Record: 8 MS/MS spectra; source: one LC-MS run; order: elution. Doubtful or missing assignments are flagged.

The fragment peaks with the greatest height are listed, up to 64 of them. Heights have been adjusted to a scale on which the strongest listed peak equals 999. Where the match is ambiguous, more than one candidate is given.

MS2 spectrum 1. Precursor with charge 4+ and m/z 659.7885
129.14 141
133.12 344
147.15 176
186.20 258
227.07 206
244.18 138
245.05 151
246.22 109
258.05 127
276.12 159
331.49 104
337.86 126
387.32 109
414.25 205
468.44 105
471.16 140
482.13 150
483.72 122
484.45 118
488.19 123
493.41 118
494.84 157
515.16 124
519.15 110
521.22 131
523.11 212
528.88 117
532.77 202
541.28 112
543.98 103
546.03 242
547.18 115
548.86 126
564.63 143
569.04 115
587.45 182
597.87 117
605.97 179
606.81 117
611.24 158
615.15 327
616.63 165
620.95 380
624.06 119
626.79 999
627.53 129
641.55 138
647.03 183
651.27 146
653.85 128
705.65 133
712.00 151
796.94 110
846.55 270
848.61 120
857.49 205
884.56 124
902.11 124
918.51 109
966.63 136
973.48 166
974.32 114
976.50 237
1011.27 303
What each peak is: [(129.14, "y1-H2O"), (147.15, "y1"), (227.07, "b2-NH3"), (244.18, "b2"), (276.12, "y2"), (471.16, "b4-NH3"), (488.19, "b4"), (587.45, "y10++"), (796.94, "b14++"), (846.55, "y15++"), (973.48, "y8"), (974.32, "y8 iso1"), (1011.27, "y18++")]
Putative peptide: DQDEQAEETSDKSEAPNKNDEEK (90%)
Taxon: Saccharomyces cerevisiae

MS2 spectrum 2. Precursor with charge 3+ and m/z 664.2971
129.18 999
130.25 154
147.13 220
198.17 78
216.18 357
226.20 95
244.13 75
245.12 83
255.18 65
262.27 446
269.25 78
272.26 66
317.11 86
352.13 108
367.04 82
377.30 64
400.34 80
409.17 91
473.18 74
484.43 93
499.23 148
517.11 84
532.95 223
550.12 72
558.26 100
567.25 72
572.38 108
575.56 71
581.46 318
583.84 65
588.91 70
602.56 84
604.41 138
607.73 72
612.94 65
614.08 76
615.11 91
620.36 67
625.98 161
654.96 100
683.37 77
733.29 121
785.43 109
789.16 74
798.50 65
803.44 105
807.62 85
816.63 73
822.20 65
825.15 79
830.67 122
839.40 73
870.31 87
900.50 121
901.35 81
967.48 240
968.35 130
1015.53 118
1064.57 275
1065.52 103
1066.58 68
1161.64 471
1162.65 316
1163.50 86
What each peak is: [(129.18, "y1-H2O"), (147.13, "y1"), (198.17, "b2-H2O"), (216.18, "b2"), (244.13, "y2-H2O"), (262.27, "y2"), (317.11, "b3"), (367.04, "b7-H3PO4++ or y6++"), (377.30, "y3"), (484.43, "y8++"), (532.95, "y9++"), (572.38, "y10-H2O++"), (581.46, "y10++"), (604.41, "y5"), (654.96, "y11++"), (683.37, "b6"), (733.29, "y6"), (789.16, "y14-H3PO4++"), (816.63, "b15-H3PO4++"), (839.40, "y15-H3PO4++"), (870.31, "y7"), (967.48, "y8"), (968.35, "y8 iso1"), (1064.57, "y9"), (1065.52, "y9 iso1"), (1161.64, "y10"), (1162.65, "y10 iso1")]
Putative peptide: SKTS[Phospho]AQM[Oxidation]PPPHENIDDK (90%); else SKT[Phospho]SAQM[Oxidation]PPPHENIDDK (10%)
The doubt is over which residue is modified.
Taxon: Saccharomyces cerevisiae

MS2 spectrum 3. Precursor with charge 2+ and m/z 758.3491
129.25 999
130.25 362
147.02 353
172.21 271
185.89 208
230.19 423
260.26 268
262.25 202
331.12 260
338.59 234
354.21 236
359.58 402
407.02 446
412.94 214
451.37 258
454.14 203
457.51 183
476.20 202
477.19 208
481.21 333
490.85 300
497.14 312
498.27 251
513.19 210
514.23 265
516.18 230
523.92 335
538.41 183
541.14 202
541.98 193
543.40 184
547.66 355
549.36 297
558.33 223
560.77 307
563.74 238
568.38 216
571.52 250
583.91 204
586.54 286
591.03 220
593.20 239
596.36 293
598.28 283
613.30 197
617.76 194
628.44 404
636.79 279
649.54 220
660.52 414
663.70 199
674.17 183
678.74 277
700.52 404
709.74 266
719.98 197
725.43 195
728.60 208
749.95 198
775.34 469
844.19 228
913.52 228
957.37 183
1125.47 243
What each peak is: [(129.25, "y1-H2O"), (147.02, "y1"), (230.19, "b2"), (260.26, "y2"), (775.34, "y7"), (1125.47, "b10")]
Putative peptide: KTQESS[Phospho]PSAEMIK (65%); else KTQES[Phospho]SPSAEMIK (25%); else KT[Phospho]QESSPSAEMIK (5%)
The doubt is over which residue is modified.
Taxon: Saccharomyces cerevisiae

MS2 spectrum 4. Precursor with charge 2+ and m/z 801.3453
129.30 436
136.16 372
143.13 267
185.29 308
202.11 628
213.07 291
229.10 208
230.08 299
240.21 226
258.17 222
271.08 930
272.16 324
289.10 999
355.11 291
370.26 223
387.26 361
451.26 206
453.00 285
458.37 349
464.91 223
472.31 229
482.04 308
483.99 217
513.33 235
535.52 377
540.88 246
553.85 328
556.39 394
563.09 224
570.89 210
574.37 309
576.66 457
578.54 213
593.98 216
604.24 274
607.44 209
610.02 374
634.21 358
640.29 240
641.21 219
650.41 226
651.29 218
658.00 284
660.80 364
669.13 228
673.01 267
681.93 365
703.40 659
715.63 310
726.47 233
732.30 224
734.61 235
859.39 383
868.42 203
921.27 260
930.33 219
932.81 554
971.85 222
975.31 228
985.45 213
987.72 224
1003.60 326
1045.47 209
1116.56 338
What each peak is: [(143.13, "a2"), (202.11, "y2-H3PO4"), (258.17, "a3"), (289.10, "y3-H3PO4"), (355.11, "b4-H2O"), (387.26, "y3"), (610.02, "y13-H3PO4++"), (859.39, "b9"), (985.45, "b11-H2O"), (1003.60, "b11 or y11-H3PO4"), (1116.56, "b12")]
Putative peptide: VADSKGGEDGSLVSS[Phospho]N (75%); else VADSKGGEDGSLVS[Phospho]SN (20%)
The doubt is over which residue is modified.
Taxon: Saccharomyces cerevisiae

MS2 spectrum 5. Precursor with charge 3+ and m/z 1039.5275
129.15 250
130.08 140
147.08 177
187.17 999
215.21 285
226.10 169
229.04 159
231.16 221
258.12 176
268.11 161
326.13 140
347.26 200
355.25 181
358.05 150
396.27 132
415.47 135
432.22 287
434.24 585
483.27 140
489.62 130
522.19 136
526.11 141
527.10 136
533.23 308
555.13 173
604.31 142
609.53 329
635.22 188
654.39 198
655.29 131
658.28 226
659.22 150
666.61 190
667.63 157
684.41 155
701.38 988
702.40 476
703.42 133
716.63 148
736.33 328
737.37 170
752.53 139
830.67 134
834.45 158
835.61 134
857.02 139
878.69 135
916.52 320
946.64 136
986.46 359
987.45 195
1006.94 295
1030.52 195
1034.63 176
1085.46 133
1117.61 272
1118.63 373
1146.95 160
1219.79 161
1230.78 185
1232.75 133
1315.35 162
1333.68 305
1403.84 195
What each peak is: [(129.15, "y1-H2O"), (147.08, "y1"), (187.17, "a2"), (215.21, "b2"), (258.12, "y2-H2O or a3"), (268.11, "b3-H2O"), (347.26, "y3"), (355.25, "b4-H3PO4"), (415.47, "y8++"), (434.24, "y4"), (533.23, "y5"), (604.31, "y6"), (684.41, "y7-NH3"), (701.38, "y7"), (702.40, "y7 iso1"), (716.63, "b14-H3PO4++"), (736.33, "b7-H3PO4"), (830.67, "b16-H3PO4++"), (834.45, "b7"), (916.52, "y9"), (946.64, "b9-H3PO4"), (1006.94, "parent-H3PO4+++"), (1030.52, "y10"), (1117.61, "y11"), (1230.78, "y12")]
Putative peptide: TIAS[Phospho]PQRPLSGQNVNNELSNSKPAVSAEK (95%)
Taxon: Saccharomyces cerevisiae

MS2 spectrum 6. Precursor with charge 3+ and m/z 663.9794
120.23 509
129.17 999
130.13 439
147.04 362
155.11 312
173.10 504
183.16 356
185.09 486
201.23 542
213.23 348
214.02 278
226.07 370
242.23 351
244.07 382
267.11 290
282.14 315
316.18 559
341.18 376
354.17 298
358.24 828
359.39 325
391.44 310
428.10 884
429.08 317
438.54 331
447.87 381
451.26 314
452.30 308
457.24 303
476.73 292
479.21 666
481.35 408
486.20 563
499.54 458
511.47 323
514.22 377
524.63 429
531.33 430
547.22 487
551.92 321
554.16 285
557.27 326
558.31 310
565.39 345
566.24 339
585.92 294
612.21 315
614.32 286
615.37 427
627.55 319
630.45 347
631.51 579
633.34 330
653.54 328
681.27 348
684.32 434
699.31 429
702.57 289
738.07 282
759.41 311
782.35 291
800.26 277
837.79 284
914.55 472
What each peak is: [(120.23, "Imm-F"), (129.17, "y1-H2O"), (147.04, "y1"), (173.10, "a2"), (201.23, "b2"), (316.18, "b3"), (358.24, "y3"), (531.33, "b9++"), (557.27, "b5"), (612.21, "y5"), (631.51, "parent-H3PO4+++"), (699.31, "y6"), (782.35, "y7-H2O"), (800.26, "y7"), (837.79, "y14++"), (914.55, "b8")]
Putative peptide: LSDIKLEDFETSSS[Phospho]PNK (95%)
Taxon: Saccharomyces cerevisiae

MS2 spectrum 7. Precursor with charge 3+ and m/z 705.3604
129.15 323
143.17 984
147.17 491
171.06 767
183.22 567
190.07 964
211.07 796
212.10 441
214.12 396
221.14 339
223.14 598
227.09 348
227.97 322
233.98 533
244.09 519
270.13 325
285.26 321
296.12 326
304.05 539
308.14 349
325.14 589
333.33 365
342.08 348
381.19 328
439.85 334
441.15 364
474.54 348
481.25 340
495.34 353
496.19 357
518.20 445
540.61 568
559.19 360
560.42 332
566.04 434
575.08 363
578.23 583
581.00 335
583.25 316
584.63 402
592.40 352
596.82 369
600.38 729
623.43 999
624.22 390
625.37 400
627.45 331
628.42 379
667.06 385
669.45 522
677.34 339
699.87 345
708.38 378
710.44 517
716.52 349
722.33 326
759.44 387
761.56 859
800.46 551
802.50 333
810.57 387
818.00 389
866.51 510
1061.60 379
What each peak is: [(143.17, "a2"), (171.06, "b2"), (285.26, "b3"), (495.34, "b5"), (540.61, "b11++ or y14+++"), (575.08, "y9++"), (600.38, "y5"), (623.43, "y10++"), (667.06, "y11++"), (710.44, "y12++"), (810.57, "y14++")]
Putative peptide: AVNPLVTSSPIHMS[Phospho]PLQSR (50%); else AVNPLVTSSPIHMSPLQS[Phospho]R (45%)
The doubt is over which residue is modified.
Taxon: Saccharomyces cerevisiae

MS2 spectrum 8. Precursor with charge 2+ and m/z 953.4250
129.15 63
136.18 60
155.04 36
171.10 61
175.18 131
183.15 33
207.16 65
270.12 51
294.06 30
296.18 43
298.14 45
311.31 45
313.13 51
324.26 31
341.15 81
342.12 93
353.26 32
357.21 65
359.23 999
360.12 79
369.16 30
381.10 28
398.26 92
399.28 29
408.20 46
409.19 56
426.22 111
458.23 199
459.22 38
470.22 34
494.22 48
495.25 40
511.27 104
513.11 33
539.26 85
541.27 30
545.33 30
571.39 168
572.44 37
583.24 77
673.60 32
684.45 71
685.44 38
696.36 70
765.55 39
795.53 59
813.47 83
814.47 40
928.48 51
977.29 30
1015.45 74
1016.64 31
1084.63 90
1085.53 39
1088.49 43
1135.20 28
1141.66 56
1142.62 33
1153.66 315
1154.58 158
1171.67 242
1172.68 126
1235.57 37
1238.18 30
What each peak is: [(171.10, "b2"), (175.18, "y1"), (341.15, "y3-H2O"), (342.12, "y3-NH3"), (357.21, "b4"), (359.23, "y3"), (360.12, "y3 iso1"), (426.22, "b5-H3PO4"), (458.23, "y4"), (459.22, "y4 iso1"), (539.26, "b6-H3PO4"), (571.39, "y5"), (572.44, "y5 iso1"), (684.45, "y6"), (685.44, "y6 iso1"), (696.36, "a7"), (795.53, "y7-H2O"), (813.47, "y7"), (814.47, "y7 iso1"), (928.48, "y8"), (1084.63, "y10-H3PO4"), (1085.53, "y10-H3PO4 iso1"), (1171.67, "y11-H3PO4"), (1172.68, "y11-H3PO4 iso1")]
Putative peptide: IGADS[Phospho]ISS[Phospho]SDEILVPSR (50%); else IGADS[Phospho]IS[Phospho]SSDEILVPSR (40%); else IGADS[Phospho]ISSS[Phospho]DEILVPSR (5%)
The doubt is over which residue is modified.
Taxon: Saccharomyces cerevisiae

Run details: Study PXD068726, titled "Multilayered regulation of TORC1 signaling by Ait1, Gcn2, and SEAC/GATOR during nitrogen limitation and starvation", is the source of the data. This sample is of Saccharomyces cerevisiae origin. The study examines how the TORC1 regulators Ait1, Gcn2 and SEAC/GATOR tune TORC1 signalling in budding yeast as cells shift from glutamine to proline medium and then to complete nitrogen starvation. Phosphoproteomics, with total protein measured from the enrichment flow-through, is compared across mutant strains and nitrogen conditions. Peptides were produced with trypsin as the protease. Acquired on Orbitrap Fusion Lumos. Low-resolution MS/MS; allow 0.5 m/z on fragment masses.